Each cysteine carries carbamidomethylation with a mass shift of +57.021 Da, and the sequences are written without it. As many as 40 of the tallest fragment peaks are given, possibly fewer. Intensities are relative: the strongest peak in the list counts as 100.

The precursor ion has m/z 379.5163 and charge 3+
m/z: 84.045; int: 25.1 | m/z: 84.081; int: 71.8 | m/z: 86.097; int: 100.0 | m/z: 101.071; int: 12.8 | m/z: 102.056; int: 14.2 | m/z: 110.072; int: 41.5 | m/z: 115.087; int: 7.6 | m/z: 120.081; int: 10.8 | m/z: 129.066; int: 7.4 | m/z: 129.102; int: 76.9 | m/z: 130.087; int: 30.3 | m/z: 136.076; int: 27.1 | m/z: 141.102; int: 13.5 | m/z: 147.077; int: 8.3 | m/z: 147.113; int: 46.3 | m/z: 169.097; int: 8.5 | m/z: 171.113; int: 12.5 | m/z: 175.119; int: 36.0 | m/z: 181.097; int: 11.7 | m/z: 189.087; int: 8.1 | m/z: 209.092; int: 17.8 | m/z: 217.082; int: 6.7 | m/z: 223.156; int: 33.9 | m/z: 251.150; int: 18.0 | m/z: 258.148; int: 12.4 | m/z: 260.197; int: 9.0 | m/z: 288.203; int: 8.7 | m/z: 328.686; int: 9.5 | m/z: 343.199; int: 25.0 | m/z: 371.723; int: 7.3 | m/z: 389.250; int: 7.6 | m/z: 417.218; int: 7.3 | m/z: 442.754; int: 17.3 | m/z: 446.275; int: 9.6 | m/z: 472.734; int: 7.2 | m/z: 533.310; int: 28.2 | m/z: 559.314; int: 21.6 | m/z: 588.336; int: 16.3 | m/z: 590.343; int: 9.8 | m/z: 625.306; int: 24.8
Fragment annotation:
175.119	y1 +R
590.343	y4 +TWK
417.218	y6 2+ +DQ
472.734	y7-H2O 2+
147.077	a2
84.045	immonium E-H2O
84.081	immonium K-NH3
101.071	immonium Q
102.056	immonium E
ID: SSEDQTWKR
Est. probability: 0.90
Mods: none; Calculated monoisotopic mass: 1135.5258 Da; Bond coverage: 3 of 8; Source protein: Zinc finger CCCH domain-containing protein 7B (ZC3H7B, Q9UGR2); Residues: 460-468; Neutral mass: 1135.527 Da; Order taken from the database: S1-E3, D4-Q5, T6-K8

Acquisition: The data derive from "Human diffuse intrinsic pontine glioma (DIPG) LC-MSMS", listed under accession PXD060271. Sample: Homo sapiens. Proteolysis was carried out with trypsin. Tandem mass spectra were obtained on Q Exactive HF by means of HCD fragmentation.